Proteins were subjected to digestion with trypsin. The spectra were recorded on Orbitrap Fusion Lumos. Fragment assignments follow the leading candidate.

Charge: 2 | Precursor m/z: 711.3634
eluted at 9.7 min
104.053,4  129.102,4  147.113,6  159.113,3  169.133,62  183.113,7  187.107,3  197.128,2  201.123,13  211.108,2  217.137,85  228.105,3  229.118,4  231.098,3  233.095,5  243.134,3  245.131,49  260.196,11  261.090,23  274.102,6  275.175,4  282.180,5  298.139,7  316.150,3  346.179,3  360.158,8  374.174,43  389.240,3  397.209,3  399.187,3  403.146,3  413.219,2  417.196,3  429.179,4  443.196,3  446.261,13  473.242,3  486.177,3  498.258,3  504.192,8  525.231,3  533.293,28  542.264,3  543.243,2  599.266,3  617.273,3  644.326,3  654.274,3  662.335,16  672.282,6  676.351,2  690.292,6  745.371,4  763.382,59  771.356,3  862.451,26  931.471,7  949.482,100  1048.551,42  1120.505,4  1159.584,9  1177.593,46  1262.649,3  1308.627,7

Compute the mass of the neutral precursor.
1420.712 Da [(m/z − 1.00728) × 2].

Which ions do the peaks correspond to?
147.11  y1 +K
260.20  y2 +I
389.24  y3 +E
446.26  y4 +G
533.29  y5 +S
662.34  y6 +E
763.38  y7 +T
862.45  y8 +V
949.48  y9 +S
1048.55  y10 +V
1177.59  y11 +E
1308.63  y12 +M
245.13  b2 +LM
374.17  b3 +E
473.24  b4 +V
129.10  y1-H2O
644.33  y6-H2O
745.37  y7-H2O
931.47  y9-H2O
1159.58  y11-H2O
542.26  b5-H2O
217.14  a2
346.18  a3
159.11  int(VS-CO)
183.11  int(VT-H2O)
187.11  int(VS)
201.12  int(VT)
211.11  int(EV-H2O)
229.12  int(EV)
231.10  int(TE)
233.10  int(ME-CO)
243.13  int(EI)
261.09  int(ME)
274.10  int(ESG)
298.14  int(EVS-H2O)
316.15  int(EVS)
360.16  int(MEV)
403.15  int(ESGE)
417.20  int(SVTE)
104.05  imm M

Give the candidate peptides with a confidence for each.
LMEVSVTESGEIK [very strong]

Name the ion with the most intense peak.
m/z 949.482 represents y9, namely the last 9 residues (SVTESGEIK), charge 1+.

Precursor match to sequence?
The calculated value is m/z 711.3632, and the resulting error is +0.2 ppm.

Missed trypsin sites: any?
Count: 0.